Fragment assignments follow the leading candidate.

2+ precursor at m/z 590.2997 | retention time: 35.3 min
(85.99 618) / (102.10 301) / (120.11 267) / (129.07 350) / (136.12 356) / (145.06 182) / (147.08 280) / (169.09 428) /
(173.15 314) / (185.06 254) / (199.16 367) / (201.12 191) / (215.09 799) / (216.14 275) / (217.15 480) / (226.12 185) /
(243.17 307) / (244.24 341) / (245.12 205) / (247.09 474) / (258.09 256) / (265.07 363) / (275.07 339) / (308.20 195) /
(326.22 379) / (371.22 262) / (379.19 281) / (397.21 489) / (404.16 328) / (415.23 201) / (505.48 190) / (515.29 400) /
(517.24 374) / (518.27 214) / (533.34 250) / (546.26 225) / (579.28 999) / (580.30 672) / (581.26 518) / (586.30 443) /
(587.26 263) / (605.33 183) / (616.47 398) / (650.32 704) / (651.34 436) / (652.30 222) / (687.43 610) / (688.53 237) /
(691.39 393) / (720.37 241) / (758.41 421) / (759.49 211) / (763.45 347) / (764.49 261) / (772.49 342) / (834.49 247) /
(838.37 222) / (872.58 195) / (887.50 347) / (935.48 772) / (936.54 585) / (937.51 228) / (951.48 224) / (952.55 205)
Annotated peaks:
- L/I immonium, 85.99
- y6, 687.43
- y7, 758.41
- y5, 616.47
- y4, 517.24
- a2, 265.07
- Y immonium, 136.12
- y1-H2O, 129.07
- y8, 887.50
- b2-H2O, 275.07
- b3-H2O, 404.16
- a1, 102.10
- y1, 147.08
- y6 M+1, 688.53
- b5-H2O, 546.26
- y7 M+1, 759.49
Best match: EYEAAVEQLK (fairly confident, 90%)
Molecular formula: C52H82N12O19 | Theoretical neutral mass: 1178.5819 Da | Observed mass: 1178.585 Da | Order not shown by the fragments: E1-Y2, E7-L9

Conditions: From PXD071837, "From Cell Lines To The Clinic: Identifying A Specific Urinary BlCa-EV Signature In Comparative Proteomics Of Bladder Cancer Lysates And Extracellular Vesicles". Biological source: Homo sapiens. The proteins were cleaved with trypsin. MS/MS on Orbitrap Eclipse, fragmentation by HCD. Fragment masses are of low resolution, good to about 0.5 m/z.